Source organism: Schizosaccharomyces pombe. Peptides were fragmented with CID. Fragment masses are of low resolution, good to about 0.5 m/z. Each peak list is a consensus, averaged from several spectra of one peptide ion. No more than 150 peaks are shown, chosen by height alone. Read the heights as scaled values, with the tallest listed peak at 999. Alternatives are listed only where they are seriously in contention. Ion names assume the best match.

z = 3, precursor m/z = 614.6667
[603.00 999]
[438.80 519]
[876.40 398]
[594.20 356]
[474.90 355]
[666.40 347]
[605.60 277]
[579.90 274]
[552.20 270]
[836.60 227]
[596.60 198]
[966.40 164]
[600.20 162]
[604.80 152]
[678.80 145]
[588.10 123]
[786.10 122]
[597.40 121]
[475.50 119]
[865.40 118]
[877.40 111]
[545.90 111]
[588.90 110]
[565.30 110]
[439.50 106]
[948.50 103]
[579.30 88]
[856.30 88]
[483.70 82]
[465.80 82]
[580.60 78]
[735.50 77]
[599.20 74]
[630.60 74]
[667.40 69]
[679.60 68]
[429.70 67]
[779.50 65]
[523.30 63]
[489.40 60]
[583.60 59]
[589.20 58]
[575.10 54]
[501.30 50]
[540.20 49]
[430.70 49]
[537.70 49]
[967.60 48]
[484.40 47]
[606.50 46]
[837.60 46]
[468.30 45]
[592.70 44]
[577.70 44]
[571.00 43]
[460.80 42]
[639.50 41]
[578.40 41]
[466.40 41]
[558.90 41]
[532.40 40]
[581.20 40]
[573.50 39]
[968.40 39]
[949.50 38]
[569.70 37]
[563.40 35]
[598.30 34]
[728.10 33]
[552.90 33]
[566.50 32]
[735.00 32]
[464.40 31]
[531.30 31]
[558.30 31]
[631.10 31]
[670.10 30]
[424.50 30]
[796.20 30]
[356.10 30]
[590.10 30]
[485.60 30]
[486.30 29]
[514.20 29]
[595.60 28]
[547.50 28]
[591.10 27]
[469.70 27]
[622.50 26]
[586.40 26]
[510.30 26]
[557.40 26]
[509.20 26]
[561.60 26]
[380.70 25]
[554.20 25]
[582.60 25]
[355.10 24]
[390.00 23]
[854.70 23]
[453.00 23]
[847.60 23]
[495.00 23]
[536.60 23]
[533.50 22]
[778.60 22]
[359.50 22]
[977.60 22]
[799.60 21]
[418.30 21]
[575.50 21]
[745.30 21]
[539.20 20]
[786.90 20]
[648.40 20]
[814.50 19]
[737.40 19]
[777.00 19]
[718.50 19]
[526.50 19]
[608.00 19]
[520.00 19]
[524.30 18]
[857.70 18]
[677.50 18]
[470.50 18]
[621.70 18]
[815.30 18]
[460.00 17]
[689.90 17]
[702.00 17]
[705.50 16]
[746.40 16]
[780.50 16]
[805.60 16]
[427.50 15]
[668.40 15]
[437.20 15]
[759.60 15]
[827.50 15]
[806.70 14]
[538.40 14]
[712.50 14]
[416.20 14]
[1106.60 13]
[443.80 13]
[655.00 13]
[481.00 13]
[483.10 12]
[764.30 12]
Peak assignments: 438.80 = y8++, 474.90 = b9-H2O++, 483.70 = b9++, 486.30 = b5+, 565.30 = y5+, 579.90 = b11-H2O++, 666.40 = y6+, 667.40 = y6+ isotope, 678.80 = y12++, 786.10 = y14++, 836.60 = y15++, 865.40 = b8+, 876.40 = y8+, 877.40 = y8+ isotope, 948.50 = b9-H2O+, 949.50 = b9-H2O+ isotope, 966.40 = b9+, 967.60 = b9+ isotope
What it could be:
#1 LGTTLIHETPITTETSK (0.99)
Formula: C80H136N20O29
Matched intensity: 32%
Species: Schizosaccharomyces pombe